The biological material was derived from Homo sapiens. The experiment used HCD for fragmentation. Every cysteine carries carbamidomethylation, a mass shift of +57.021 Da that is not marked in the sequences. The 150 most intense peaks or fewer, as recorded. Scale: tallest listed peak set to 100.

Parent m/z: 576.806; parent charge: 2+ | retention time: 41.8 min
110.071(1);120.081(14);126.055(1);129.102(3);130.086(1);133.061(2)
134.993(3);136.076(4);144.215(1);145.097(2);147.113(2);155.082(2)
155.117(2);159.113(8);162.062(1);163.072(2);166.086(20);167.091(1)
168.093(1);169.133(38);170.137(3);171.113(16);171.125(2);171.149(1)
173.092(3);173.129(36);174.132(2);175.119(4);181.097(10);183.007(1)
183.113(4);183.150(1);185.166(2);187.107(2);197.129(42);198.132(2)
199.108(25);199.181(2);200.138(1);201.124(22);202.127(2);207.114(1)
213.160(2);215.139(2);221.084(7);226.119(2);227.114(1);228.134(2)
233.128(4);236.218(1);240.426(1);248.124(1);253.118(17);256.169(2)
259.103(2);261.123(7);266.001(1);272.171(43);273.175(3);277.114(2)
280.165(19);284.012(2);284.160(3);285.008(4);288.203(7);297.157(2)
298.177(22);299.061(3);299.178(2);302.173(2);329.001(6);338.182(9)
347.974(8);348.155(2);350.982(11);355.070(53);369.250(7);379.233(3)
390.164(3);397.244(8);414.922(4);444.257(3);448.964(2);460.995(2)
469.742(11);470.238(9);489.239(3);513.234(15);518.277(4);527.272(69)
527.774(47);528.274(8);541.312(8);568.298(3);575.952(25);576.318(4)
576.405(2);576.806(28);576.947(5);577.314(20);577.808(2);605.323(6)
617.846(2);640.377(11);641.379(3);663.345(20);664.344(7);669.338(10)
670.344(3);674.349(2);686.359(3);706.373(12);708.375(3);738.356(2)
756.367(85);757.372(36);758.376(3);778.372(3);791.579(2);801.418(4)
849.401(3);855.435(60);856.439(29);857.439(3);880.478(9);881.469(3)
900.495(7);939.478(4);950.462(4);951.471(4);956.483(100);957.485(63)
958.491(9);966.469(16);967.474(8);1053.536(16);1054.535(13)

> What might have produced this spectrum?
VPTVSRPYSF (prob. 0.99)

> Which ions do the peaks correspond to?
120.081 is imm F; 136.076 is imm Y; 159.113 is internal VS-CO; 166.086 is y1; 167.091 is y1 M+1; 169.133 is a2; 170.137 is a2 M+1; 171.113 is internal PT-CO; 173.129 is internal TV-CO; 174.132 is internal TV-CO M+1; 181.097 is internal PT-H2O; 183.113 is internal TV-H2O; 187.107 is internal VS; 197.129 is b2; 198.132 is b2 M+1; 199.108 is internal PT; 201.124 is internal TV; 202.127 is internal TV M+1; 233.128 is internal PY-CO; 253.118 is y2; 261.123 is internal PY; 280.165 is b3-H2O; 298.177 is b3; 299.178 is b3 M+1; 348.155 is internal PYS; 369.250 is a4; 379.233 is b4-H2O; 397.244 is b4; 444.257 is internal TVSR; 469.742 is y8-H2O++; 513.234 is y4; 527.272 is y9++; 527.774 is y9++ M+1; 528.274 is y9++ M+2; 541.312 is internal PTVSR; 568.298 is precursor-NH3++; 576.806 is precursor++; 640.377 is b6; 641.379 is b6 M+1; 669.338 is y5; 670.344 is y5 M+1; 738.356 is y6-H2O; 756.367 is y6; 757.372 is y6 M+1; 758.376 is y6 M+2; 855.435 is y7; 856.439 is y7 M+1; 857.439 is y7 M+2; 900.495 is b8; 956.483 is y8; 957.485 is y8 M+1; 958.491 is y8 M+2; 1053.536 is y9; 1054.535 is y9 M+1

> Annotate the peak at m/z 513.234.
Assignment for m/z 513.234: y4, i.e. the last 4 residues (PYSF), charge 1+.

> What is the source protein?
Vesicle-trafficking protein SEC22b (SEC22B, O75396), residues 103 to 112.

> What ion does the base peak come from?
m/z 956.483 corresponds to y8, i.e. the last 8 residues (TVSRPYSF), charge 1+.